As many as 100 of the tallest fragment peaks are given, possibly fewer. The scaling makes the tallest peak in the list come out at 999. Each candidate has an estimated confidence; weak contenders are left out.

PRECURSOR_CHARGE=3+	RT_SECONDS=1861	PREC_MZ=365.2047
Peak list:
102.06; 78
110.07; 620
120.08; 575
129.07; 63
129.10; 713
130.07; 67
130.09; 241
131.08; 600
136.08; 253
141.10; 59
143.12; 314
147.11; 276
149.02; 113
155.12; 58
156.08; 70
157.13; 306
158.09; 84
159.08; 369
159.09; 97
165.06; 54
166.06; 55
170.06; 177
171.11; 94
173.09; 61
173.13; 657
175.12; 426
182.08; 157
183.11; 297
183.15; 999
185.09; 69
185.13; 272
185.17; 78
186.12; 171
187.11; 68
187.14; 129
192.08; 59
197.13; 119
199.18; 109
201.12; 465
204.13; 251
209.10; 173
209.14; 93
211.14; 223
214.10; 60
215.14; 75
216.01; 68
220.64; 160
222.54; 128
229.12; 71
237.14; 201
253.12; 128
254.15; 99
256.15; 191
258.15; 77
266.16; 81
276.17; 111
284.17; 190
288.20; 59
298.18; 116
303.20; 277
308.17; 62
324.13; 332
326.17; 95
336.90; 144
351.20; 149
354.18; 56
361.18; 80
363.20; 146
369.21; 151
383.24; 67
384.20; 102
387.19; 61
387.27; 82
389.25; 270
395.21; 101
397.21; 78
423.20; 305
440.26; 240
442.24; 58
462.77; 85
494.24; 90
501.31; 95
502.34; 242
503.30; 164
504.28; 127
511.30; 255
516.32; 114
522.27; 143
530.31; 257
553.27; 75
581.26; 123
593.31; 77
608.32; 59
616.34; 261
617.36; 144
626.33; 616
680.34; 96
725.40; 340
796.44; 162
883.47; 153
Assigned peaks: 147.11 y1+, 204.13 y2+, 303.20 y3+, 440.26 y4+, 220.64 y4++, 511.30 y5+, 256.15 y5++, 626.33 y6+, 725.40 y7+, 363.20 y7++, 796.44 y8+, 883.47 y9+, 442.24 y9++, 211.14 b2+, 298.18 b3+, 369.21 b4+, 129.10 y1-H2O+, 130.09 y1-NH3+, 186.12 y2-H2O+, 187.11 y2-NH3+, 608.32 y6-H2O+, 351.20 b4-H2O+, 183.15 a2+, 258.15 int. SAV, 308.17 int. AHV, 324.13 int. DAH, 423.20 int. VDAH, 110.07 imm. H
Rank 1: PLSAVDAHVGK
Probability correct: 0.99
Other contenders: none in contention
PTMs: none
Theoretical neutral mass: 1092.5928 Da
Error: -0.4 ppm
Intensity explained: 40%
Bond coverage: 9 of 10
Order not fixed by the main ion series: P1-L2

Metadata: Source organism: Homo sapiens. The sample: material: bladder tissue; method: LC-MS/MS, Q Exactive HF. The method of fragmentation was HCD.